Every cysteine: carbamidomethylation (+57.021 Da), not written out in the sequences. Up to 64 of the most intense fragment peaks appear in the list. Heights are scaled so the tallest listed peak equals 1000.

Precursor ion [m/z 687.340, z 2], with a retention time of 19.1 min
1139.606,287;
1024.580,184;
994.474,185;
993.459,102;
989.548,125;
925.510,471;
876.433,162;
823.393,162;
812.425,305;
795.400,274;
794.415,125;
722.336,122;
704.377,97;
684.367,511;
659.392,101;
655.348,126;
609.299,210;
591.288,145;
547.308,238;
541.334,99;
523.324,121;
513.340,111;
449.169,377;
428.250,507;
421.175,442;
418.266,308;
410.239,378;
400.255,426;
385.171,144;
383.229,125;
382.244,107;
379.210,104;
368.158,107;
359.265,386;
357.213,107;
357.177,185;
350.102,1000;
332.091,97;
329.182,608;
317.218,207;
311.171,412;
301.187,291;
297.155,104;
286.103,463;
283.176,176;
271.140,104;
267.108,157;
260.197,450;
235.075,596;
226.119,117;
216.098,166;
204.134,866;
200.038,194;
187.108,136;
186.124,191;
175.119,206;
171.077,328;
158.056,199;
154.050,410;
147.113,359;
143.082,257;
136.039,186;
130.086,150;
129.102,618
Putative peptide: SM[Oxidation]DVIQHETIGK, probability 99%
Modified residues: oxidation on M2
Protein: X-ray repair cross-complementing protein 5 (XRCC5, P13010)
Residues the ladder does not order: S1-M2
Marked peaks:
y1-H2O	129.102
y1-NH3	130.086
y1	147.113
b2-CH4SO	171.077
y2-H2O	186.124
y2-NH3	187.108
y2	204.134
b2	235.075
int HE	267.108
b3-CH4SO	286.103
y3	317.218
b3-H2O	332.091
b3	350.102
int HET	368.158
int IQH	379.210
b4-CH4SO	385.171
y4-H2O	400.255
y4	418.266
a4	421.175
b4	449.169
y5	547.308
y6	684.367
y7-H2O	794.415
y7-NH3	795.400
y7	812.425
y8	925.510
b9-CH4SO	993.459
y9	1024.580
y10	1139.606

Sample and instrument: The sample under study is from Homo sapiens. Sample conditions: clinical group: histologically normal; time: adult; material: natural killer cells; extract: basic reversed-phase peptide fractionation; method: basic reversed-phase fractionation, LTQ Orbitrap Elite; fraction: 24. The spectra were recorded with HCD fragmentation.